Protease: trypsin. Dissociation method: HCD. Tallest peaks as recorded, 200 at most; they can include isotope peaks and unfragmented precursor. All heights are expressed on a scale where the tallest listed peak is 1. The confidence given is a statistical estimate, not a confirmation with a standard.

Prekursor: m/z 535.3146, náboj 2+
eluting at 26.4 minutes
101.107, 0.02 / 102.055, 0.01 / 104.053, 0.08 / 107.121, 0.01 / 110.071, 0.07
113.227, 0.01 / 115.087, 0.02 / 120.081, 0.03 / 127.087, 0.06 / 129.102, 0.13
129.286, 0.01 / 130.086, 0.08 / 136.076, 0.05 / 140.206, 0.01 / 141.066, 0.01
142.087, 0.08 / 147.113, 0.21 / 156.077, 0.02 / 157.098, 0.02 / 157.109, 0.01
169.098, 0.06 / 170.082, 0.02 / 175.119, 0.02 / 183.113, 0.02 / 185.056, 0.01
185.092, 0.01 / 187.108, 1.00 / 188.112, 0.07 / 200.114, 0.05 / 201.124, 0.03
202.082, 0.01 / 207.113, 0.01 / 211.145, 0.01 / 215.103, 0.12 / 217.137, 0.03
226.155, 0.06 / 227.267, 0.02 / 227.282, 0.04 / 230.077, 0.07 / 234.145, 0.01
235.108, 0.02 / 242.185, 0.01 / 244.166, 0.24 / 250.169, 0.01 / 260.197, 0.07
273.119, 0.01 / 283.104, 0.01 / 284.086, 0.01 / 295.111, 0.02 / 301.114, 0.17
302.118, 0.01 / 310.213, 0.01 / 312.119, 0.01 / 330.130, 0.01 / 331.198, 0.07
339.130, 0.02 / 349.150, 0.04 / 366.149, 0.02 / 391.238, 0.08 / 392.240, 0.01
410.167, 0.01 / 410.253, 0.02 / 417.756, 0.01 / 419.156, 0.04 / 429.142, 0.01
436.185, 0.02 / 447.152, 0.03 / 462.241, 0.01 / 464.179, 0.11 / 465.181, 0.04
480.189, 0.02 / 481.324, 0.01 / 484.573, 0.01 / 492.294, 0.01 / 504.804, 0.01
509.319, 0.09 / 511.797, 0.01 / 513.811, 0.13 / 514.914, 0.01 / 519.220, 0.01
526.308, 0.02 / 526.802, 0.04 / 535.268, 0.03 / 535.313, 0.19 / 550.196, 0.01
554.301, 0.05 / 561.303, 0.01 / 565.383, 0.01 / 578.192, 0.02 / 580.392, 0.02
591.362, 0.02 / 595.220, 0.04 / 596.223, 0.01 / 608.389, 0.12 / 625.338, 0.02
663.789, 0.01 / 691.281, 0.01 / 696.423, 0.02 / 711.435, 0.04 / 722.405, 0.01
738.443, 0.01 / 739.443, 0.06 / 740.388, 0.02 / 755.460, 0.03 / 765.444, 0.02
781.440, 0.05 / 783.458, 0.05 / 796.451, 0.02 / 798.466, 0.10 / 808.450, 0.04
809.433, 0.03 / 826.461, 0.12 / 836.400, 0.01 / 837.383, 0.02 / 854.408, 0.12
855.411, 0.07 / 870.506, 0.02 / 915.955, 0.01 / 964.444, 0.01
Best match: (+43.01)-RPLVVMSPK, probable
Calculated mass: 1068.6114 Da; Intensity explained: 33%; Bonds covered: 7 of 8; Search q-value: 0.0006; Residues the ladder does not order: P2-L3
Annotated peaks: y(2) (244.17), y(1) (147.11), precursor^2+ (535.31), y(1)-H2O (129.10), b(7) (826.46), b(5) (608.39), a(7) (798.47), b(4) (509.32), y(1)-NH3 (130.09), imm(M) (104.05), y(3) (331.20), y(2)-H2O (226.16), b(1) (200.11), precursor-NH3^2+ (526.80), b(7)-H2O (808.45), b(7)-NH3 (809.43), precursor-H2O^2+ (526.31), a(5) (580.39), imm(K) (101.11), y(8) (870.51), b(5)-NH3 (591.36), b(3) (410.25), a(4) (481.32), PLV internal (310.21), b(6)-NH3 (722.41), b(4)-NH3 (492.29), y(5) (561.30), y(4) (462.24)